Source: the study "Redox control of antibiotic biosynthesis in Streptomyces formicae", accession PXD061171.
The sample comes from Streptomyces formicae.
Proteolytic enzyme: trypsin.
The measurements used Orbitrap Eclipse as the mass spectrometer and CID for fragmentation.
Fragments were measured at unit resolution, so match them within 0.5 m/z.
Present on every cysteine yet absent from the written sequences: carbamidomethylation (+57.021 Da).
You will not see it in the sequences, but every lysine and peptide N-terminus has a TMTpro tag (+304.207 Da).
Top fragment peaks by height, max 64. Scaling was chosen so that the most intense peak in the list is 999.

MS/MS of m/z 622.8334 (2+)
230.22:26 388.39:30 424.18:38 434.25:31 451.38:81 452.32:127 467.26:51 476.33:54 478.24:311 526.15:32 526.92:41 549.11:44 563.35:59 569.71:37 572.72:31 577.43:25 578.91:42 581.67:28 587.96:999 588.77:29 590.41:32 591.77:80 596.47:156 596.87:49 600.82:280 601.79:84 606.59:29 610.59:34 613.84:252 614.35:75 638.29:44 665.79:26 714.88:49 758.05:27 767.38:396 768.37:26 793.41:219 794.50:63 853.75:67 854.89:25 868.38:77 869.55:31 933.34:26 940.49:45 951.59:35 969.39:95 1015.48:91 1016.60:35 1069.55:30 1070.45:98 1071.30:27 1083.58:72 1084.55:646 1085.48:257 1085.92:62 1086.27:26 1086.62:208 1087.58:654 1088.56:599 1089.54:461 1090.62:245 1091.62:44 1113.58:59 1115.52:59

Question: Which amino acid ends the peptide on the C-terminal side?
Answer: The residue is arginine (R).

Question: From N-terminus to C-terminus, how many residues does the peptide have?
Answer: Length: 7 residues.

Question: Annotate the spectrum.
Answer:
478.24	y4
793.41	y6 +WE
452.32	b1 +F
638.29	b2 +W
767.38	b3 +E
868.38	b4 +T
969.39	b5 +T
1070.45	b6 +T
951.59	b5-H2O
424.18	a1
613.84	p-H2O^2+
768.37	b3 isotope
794.50	y6 isotope
869.55	b4 isotope
1071.30	b6 isotope

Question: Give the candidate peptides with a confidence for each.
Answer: {"FWETTTR": 0.99}

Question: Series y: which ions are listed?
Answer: y4 and y6.

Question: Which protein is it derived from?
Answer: Putative membrane protein (KY5_1313, A0A291Q3M7), residues 437 to 443.